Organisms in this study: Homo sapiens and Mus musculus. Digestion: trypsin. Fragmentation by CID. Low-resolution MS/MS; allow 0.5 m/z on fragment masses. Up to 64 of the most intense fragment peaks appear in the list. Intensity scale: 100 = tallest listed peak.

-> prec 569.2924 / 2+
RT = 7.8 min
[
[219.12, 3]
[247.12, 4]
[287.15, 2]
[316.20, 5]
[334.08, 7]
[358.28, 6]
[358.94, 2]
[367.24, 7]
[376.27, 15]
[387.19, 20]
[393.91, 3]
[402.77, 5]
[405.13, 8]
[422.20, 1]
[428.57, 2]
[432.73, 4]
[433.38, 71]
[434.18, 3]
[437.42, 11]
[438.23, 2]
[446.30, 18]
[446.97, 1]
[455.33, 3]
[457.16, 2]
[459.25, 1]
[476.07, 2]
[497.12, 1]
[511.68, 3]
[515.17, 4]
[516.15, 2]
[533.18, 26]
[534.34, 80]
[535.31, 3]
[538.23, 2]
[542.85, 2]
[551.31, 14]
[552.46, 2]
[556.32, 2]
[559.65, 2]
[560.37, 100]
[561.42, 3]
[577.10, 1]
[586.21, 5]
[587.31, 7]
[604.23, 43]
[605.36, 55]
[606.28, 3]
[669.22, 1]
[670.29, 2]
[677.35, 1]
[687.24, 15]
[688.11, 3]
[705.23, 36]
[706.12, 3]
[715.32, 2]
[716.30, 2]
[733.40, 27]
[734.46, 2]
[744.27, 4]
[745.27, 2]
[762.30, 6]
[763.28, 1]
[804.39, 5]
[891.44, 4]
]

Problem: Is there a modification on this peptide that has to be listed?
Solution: Yes, namely a TMT 6/10/11-plex tag on K9.

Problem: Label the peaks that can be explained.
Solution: 560.37 is precursor-18^2 | 534.34 is y3 | 433.38 is y2 | 605.36 is y4 | 604.23 is b6 | 705.23 is b7 | 733.40 is y5 | 533.18 is b5 | 387.19 is b4-18 | 446.30 is y7^2 | 376.27 is y1 | 687.24 is b7-18 | 437.42 is y7-18^2 | 405.13 is b4 | 367.24 is y5^2 | 334.08 is b3 | 762.30 is b8 | 804.39 is y6 | 316.20 is b3-18 | 586.21 is b6-18 | 402.77 is y6^2 | 744.27 is b8-18 | 891.44 is y7 | 247.12 is b2 | 515.17 is b5-18 | 606.28 is y4+i | 688.11 is b7-18+i | 706.12 is b7+i | 535.31 is y3+i | 219.12 is a2 | 734.46 is y5+i | 763.28 is b8+i

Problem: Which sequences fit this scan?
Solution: DMSAQATGK[TMT6plex], probability 0.99

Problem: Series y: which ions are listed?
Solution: y1, y2, y3, y4, y5, y6 and y7.

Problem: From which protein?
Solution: Alanine--tRNA ligase, cytoplasmic (Aars1, Q8BGQ7, Mus musculus), residues 935 to 943.

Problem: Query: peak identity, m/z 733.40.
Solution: m/z 733.40 represents y5, namely the last 5 residues (QATGK), charge 1+.